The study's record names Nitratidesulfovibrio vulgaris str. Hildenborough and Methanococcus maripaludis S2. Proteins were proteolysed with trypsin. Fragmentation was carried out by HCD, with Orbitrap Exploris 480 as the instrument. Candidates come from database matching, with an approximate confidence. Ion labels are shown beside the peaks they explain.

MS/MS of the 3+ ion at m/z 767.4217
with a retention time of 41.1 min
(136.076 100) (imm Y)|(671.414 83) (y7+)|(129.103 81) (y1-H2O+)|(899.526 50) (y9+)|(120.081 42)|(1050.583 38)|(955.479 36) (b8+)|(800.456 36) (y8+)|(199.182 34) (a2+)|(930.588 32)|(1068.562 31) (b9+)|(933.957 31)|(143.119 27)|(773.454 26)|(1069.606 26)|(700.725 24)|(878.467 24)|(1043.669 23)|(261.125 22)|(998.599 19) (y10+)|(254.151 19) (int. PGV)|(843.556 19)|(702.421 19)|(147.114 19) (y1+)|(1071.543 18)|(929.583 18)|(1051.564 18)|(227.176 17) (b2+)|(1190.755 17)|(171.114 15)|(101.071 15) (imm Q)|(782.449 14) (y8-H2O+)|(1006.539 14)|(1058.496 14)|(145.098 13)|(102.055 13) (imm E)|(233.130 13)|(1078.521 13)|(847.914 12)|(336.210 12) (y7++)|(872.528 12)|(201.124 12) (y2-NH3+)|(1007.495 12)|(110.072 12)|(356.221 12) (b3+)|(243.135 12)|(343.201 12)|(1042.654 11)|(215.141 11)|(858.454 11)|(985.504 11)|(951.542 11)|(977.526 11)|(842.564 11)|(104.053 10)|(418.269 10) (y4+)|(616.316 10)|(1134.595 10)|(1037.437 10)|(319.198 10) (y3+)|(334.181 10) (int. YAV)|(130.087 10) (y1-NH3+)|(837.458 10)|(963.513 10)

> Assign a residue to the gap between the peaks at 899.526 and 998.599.
That is a gap of 99.073, so it matches valine (V) (residue mass 99.068).

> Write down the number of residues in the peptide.
21 residues.

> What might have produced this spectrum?
IIEINEQDLYAVVEPGVVTAK
P(correct): 0.99

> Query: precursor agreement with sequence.
Computed m/z 767.4177, giving +5.3 ppm error.